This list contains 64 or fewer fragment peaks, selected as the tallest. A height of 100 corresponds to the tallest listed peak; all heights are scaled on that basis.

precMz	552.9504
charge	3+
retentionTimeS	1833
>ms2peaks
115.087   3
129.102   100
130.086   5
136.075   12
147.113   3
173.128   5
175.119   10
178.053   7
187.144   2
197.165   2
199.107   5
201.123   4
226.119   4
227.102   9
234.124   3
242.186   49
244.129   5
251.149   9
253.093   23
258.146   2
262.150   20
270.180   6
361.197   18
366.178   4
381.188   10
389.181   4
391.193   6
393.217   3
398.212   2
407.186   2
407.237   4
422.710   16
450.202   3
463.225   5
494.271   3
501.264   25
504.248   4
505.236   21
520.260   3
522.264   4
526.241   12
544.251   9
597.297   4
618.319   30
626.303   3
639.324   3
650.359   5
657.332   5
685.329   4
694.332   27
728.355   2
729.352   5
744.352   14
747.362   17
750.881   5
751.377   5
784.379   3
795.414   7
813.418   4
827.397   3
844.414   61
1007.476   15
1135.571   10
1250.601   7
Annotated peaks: 175.12 = y1; 262.15 = y2; 391.19 = y3; 505.24 = y4; 618.32 = y5; 747.36 = y6; 844.41 = y7; 422.71 = y7^2+; 1007.48 = y8; 504.25 = y8^2+; 1135.57 = y9; 1250.60 = y10; 694.33 = y11^2+; 463.23 = y11^3+; 750.88 = y12^2+; 270.18 = b2; 407.24 = b3; 522.26 = b4; 650.36 = b5; 813.42 = b6; 520.26 = b8^2+; 729.35 = y6-H2O; 827.40 = y7-NH3; 685.33 = y11-H2O^2+; 795.41 = b6-H2O; 398.21 = b6-H2O^2+; 129.10 = a1; 242.19 = a2; 494.27 = a4; 199.11 = PE-CO internal; 227.10 = PE internal; 244.13 = DK internal; 251.15 = LH internal; 253.09 = HD internal; 366.18 = LHD internal; 381.19 = HDK internal; 544.25 = HDKY internal; 136.08 = imm Y; 751.38 = y12^2+ M+1
Peptide: (+57.02)-VLHDKYPELNESR (confidence 0.85)
Calculated mass: 1655.8267 Da; Precursor error: +1.6 ppm; Share of listed intensity explained: 79%; Bond coverage: 12 of 12; Source protein: Elongation factor Tu (tuf, A0A9R0NR97); Residues: 35-47; Measured neutral mass: 1655.829 Da

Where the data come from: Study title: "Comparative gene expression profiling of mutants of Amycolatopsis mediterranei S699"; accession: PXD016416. Sample from Amycolatopsis mediterranei S699. The sample: material: cells. The peptides come from proteins digested with trypsin. The peptides were measured on Q Exactive.